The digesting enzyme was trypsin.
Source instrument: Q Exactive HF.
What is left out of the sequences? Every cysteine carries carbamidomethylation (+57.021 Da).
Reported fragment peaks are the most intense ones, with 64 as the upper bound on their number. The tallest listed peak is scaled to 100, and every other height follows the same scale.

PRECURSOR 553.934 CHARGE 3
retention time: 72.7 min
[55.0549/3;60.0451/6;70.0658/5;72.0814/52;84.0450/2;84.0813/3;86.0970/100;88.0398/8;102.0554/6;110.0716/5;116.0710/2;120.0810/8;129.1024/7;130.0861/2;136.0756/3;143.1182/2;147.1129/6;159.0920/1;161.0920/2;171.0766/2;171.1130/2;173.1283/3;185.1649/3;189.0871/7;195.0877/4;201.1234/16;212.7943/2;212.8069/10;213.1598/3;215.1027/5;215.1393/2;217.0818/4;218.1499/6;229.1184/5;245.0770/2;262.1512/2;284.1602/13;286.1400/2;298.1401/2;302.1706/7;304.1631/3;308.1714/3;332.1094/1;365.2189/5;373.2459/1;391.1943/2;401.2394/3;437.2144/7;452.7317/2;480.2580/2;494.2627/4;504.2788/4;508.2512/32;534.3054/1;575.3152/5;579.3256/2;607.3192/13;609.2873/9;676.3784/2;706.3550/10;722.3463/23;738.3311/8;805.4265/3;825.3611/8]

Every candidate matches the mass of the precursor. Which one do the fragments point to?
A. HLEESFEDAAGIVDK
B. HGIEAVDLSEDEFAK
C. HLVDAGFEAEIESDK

HGIEAVDLSEDEFAK, candidate B. Matches (b and y ions) = 1 for A, 14 for B and 1 for C.

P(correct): 0.99
Identified fragments: 147.11 y1 +K, 218.15 y2 +A, 365.22 y3 +F, 494.26 y4 +E, 609.29 y5 +D, 738.33 y6 +E, 825.36 y7 +S, 195.09 b2 +HG, 308.17 b3 +I, 437.21 b4 +E, 508.25 b5 +A, 607.32 b6 +V, 304.16 b6^2+, 722.35 b7 +D, 129.10 y1-H2O, 130.09 y1-NH3, 201.12 y2-NH3, 452.73 b9-H2O^2+, 480.26 a5, 579.33 a6, 143.12 GI-CO internal, 171.11 GI internal, 189.09 SE-CO internal, 215.10 VD internal, 217.08 SE internal, 229.12 DL internal, 245.08 ED internal, 286.14 AVD internal, 332.11 SED internal, 60.05 Imm-S, 72.08 Imm-V, 84.05 Imm-E-H2O, 84.08 Imm-K-NH3, 86.10 Imm-L/I, 88.04 Imm-D, 102.06 Imm-E, 110.07 Imm-H, 120.08 Imm-F